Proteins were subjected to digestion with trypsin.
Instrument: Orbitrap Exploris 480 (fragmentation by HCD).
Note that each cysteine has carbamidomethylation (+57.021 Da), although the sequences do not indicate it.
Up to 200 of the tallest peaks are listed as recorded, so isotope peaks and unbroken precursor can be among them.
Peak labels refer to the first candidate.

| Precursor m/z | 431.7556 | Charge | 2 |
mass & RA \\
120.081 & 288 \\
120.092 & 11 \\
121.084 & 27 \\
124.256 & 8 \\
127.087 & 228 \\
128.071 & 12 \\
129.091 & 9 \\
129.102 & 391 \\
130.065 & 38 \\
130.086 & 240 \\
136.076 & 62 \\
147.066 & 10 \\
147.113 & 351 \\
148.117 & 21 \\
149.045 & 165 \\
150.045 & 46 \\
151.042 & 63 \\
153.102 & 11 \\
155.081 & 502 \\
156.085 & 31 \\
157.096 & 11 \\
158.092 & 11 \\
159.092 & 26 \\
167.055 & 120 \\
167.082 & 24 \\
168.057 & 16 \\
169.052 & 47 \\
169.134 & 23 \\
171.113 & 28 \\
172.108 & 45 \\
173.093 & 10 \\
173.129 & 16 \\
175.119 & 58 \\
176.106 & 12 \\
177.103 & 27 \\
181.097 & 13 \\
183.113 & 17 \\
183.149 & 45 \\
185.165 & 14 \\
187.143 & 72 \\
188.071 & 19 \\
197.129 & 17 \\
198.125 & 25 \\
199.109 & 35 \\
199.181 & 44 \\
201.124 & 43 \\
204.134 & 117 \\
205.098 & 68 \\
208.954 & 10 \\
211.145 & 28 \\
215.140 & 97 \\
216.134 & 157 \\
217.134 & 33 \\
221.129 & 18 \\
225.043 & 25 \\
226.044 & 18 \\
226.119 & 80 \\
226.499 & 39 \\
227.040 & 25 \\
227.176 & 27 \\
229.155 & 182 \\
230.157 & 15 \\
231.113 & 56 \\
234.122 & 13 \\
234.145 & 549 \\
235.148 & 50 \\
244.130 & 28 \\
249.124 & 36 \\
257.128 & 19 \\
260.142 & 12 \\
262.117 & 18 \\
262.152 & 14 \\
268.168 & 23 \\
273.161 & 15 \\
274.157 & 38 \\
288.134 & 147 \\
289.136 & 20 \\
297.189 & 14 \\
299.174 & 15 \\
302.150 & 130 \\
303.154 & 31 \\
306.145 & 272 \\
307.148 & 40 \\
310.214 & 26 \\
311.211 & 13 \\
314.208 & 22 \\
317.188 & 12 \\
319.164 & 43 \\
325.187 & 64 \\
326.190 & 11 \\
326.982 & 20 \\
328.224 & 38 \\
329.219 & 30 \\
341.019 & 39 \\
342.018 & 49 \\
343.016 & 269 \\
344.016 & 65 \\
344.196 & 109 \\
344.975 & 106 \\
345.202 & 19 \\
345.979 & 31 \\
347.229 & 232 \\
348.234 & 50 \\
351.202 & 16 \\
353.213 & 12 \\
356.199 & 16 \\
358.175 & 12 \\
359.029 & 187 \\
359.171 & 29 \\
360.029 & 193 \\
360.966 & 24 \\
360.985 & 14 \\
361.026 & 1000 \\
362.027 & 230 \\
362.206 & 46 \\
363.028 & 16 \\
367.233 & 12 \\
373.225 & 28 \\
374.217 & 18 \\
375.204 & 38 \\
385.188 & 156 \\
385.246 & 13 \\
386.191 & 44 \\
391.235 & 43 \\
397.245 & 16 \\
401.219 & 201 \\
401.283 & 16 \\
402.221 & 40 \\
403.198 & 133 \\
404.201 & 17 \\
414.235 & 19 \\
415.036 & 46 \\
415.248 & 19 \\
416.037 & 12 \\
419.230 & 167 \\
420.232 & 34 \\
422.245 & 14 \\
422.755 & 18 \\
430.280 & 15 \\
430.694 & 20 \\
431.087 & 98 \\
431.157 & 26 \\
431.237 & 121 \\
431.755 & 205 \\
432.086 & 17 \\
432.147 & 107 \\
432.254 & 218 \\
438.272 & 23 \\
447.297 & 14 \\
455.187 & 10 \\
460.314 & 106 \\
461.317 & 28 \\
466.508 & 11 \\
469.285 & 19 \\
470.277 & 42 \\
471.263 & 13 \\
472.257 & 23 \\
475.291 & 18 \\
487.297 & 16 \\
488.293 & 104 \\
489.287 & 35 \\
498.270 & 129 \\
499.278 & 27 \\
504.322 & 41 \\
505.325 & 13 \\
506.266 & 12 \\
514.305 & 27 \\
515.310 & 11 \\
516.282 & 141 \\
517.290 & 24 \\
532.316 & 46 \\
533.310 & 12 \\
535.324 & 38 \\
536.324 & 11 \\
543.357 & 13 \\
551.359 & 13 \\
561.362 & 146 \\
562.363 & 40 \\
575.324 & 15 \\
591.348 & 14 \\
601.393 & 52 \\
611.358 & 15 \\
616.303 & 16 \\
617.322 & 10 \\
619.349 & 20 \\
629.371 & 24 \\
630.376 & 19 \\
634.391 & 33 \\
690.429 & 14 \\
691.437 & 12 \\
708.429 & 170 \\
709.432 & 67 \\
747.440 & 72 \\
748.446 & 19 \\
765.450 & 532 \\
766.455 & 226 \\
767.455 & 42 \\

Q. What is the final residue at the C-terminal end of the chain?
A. K, lysine.

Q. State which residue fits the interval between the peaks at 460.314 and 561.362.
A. The gap comes to 101.048. The residue that fits is threonine (T), residue mass 101.048.

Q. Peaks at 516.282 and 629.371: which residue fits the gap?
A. Gap of 113.089 observed, consistent with residue mass 113.084 for leucine or isoleucine (L/I).

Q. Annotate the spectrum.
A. immonium F 120.081, immonium F+i 121.084, a2 127.087, y1-H2O 129.102, y1-NH3 130.086, y1 147.113, y1+i 148.117, b2 155.081, b2+i 156.085, internal-LS-CO 173.129, internal-GF-CO 177.103, internal-LS-H2O 183.113, internal-TL-CO 187.143, internal-TL-H2O 197.129, internal-LL-CO 199.181, internal-LS 201.124, internal-GF 205.098, internal-TL 215.140, y2-H2O 216.134, internal-FT-CO 221.129, internal-LL 227.176, internal-FT-H2O 231.113, y2 234.145, y2+i 235.148, internal-FT 249.124, a3 274.157, internal-GFT-H2O 288.134, internal-GFT-H2O+i 289.136, b3 302.150, b3+i 303.154, internal-GFT 306.145, internal-GFT+i 307.148, internal-TLL-H2O 310.214, internal-LLS 314.208, internal-TLL 328.224, y3-H2O 329.219, internal-FTL-H2O 344.196, internal-FTL-H2O+i 345.202, y3 347.229, y3+i 348.234, internal-FTL 362.206, a4 375.204, b4-H2O 385.188, b4-H2O+i 386.191, b4 403.198, b4+i 404.201, internal-GFTL 419.230, internal-GFTL+i 420.232, precursor-H2O^2 422.755, precursor^2 431.755, precursor^2+i 432.254, y4 460.314, y4+i 461.317, internal-FTLL 475.291, b5-H2O 498.270, b5-H2O+i 499.278, b5 516.282, b5+i 517.290, y5 561.362, y5+i 562.363, b6-H2O 611.358, b6 629.371, b6+i 630.376, y6 708.429, y6+i 709.432, y7-H2O 747.440, y7-H2O+i 748.446, y7 765.450, y7+i 766.455, y7+2i 767.455

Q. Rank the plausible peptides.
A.
  PGFTLLSK (confidence 99%)